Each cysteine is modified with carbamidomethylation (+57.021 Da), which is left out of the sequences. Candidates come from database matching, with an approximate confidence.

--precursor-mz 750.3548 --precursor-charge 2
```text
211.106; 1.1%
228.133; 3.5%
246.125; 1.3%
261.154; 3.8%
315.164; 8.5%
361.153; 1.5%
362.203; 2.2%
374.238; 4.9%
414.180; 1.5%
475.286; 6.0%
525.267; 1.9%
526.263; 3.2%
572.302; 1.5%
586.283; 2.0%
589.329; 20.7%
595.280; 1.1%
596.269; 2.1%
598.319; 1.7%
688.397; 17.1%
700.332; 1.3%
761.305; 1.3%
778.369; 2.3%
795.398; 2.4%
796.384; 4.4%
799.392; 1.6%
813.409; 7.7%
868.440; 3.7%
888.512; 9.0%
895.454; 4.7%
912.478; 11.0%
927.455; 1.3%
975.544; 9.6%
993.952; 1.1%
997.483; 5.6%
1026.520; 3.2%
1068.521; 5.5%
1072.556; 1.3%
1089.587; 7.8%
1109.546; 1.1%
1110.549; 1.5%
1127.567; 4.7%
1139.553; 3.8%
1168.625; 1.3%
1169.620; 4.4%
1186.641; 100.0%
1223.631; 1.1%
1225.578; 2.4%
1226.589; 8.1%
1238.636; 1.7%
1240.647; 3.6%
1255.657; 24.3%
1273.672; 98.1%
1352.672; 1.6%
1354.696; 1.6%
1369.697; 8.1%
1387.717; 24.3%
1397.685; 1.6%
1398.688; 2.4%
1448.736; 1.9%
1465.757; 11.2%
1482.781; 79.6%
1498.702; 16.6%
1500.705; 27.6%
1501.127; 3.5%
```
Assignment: CLSAAEEK[hydroxyisobutyryl]YSQK - about even
Precursor neutral mass: 1498.695 Da
Ions assigned: 362.203 = y3 | 525.267 = y4 | 868.440 = y6 | 997.483 = y7 | 1068.521 = y8 | 1139.553 = y9 | 1226.589 = y10 | 361.153 = b3 | 414.180 = b4-H2O | 246.125 = a2

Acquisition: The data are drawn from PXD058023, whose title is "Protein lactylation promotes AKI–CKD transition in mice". The sample was taken from Mus musculus. Sample details: material: kidney. enzyme=trypsin. Run on timsTOF Pro. The software merged each recognised isotope cluster into one peak at charge 1.